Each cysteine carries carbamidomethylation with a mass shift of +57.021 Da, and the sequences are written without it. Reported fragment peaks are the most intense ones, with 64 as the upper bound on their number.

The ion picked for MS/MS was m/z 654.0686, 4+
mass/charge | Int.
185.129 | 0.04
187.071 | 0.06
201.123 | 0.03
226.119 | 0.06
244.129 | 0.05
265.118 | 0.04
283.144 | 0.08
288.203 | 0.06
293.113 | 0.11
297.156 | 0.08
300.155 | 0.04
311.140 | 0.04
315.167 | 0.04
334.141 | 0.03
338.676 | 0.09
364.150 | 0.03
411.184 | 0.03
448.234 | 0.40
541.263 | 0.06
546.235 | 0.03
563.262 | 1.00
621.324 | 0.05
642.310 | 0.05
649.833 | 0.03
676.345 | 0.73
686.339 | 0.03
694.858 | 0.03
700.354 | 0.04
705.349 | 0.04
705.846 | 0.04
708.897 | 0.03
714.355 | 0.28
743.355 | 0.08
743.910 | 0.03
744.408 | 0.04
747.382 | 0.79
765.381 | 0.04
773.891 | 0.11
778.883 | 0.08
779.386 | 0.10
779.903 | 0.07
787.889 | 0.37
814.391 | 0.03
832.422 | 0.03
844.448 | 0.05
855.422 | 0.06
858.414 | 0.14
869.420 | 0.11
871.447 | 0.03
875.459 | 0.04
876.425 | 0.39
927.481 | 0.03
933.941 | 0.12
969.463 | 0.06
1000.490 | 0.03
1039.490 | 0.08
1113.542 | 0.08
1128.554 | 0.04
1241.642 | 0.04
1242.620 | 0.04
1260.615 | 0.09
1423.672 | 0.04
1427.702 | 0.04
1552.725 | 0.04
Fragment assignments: 288.203 = y2 +LR, 448.234 = y3 +C, 563.262 = y4 +D, 676.345 = y5 +L, 338.676 = y5(2+), 747.382 = y6 +A, 876.425 = y7 +E, 1039.490 = y8 +Y, 187.071 = b2 +AD, 315.167 = b3 +K, 541.263 = b5 +PE, 642.310 = b6 +T, 743.355 = b7 +T, 871.447 = b8 +K, 1000.490 = b9 +E, 1128.554 = b10 +Q, 1241.642 = b11 +L, 621.324 = b11(2+), 649.833 = b12(2+) +G, 1427.702 = b13 +E, 714.355 = b13(2+), 787.889 = b14(2+) +F, 869.420 = b15(2+) +Y, 933.941 = b16(2+) +E, 969.463 = b17(2+) +A, 546.235 = y4-17, 858.414 = y7-18, 297.156 = b3-18, 705.349 = b13-18(2+), 705.846 = b13-17(2+), 778.883 = b14-18(2+), 185.129 = AL internal, 244.129 = DK internal, 265.118 = YE-28 internal, 283.144 = FY-28 internal, 293.113 = YE internal, 300.155 = LGE internal, 311.140 = FY internal, 334.141 = GEF internal, 364.150 = YEA internal, 686.339 = PETTKE internal, 779.386 = b14-18(2+) isotope
Proposed sequence: ADKPETTKEQLGEFYEALDCLR (confidence 99%)
Modifications: only the fixed ones
Explained intensity: 85%
Backbone bonds with an ion: 18 of 21
Source protein: Alpha-1-acid glycoprotein 1 (ORM1, P02763)
Species: Homo sapiens
Neutral mass: 2612.245 Da

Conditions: Organism of origin: Homo sapiens. Experimental condition: material: lung tissue; clinical group: adjacent non-malignant lung tissue; method: nanoLC-MS/MS, Q Exactive Plus, data-dependent, label-free. The spectra were recorded with HCD fragmentation.